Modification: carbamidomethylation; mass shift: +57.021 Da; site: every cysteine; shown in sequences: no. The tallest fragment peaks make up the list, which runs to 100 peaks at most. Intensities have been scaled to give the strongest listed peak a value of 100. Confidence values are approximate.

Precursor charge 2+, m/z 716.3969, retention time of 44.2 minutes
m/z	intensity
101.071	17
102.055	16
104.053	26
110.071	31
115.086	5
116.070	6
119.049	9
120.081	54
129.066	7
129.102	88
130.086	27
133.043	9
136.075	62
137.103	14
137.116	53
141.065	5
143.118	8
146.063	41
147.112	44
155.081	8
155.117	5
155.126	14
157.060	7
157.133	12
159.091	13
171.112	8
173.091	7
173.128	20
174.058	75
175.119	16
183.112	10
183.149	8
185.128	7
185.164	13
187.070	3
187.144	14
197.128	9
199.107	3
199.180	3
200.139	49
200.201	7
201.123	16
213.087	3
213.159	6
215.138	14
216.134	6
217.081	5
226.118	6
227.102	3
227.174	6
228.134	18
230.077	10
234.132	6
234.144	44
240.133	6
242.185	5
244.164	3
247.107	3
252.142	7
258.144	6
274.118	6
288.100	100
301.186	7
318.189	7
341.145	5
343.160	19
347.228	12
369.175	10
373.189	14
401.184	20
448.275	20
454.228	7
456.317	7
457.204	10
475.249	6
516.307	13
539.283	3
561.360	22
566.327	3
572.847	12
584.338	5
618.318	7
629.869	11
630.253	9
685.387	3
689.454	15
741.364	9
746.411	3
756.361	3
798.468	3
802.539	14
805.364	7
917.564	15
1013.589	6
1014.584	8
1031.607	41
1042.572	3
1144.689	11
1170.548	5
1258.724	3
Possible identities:
* (+42.01)-MNINDLKLTLSK (confidence 99%)
Modifications: acetylation on the N-terminus | Molecular formula: C62H110N16O20S | Mass error: -0.7 ppm | Observed mass: 1430.779 Da
Labelled peaks: 104.053 [imm M], 129.102 [y1-H2O], 130.086 [y1-NH3], 146.063 [a1], 147.112 [y1], 173.128 [internal LS-CO], 174.058 [b1], 183.112 [internal LS-H2O], 187.144 [internal LT-CO], 197.128 [internal LT-H2O], 200.139 [internal NI-CO], 201.123 [internal LS], 215.138 [internal LT], 216.134 [y2-H2O], 228.134 [internal NI], 230.077 [internal ND], 234.144 [y2], 242.185 [internal LK], 288.100 [b2], 343.160 [internal IND], 347.228 [y3], 373.189 [a3], 401.184 [b3], 448.275 [y4], 456.317 [internal LKLT], 457.204 [internal NIND], 516.307 [y9++], 561.360 [y5], 572.847 [y10++], 629.869 [y11++], 630.253 [b5], 689.454 [y6], 802.539 [y7], 917.564 [y8], 1013.589 [y9-H2O], 1014.584 [y9-NH3], 1031.607 [y9], 1144.689 [y10], 1258.724 [y11]

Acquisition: Sample species: Homo sapiens. The digesting enzyme was trypsin. The spectra were recorded with HCD fragmentation.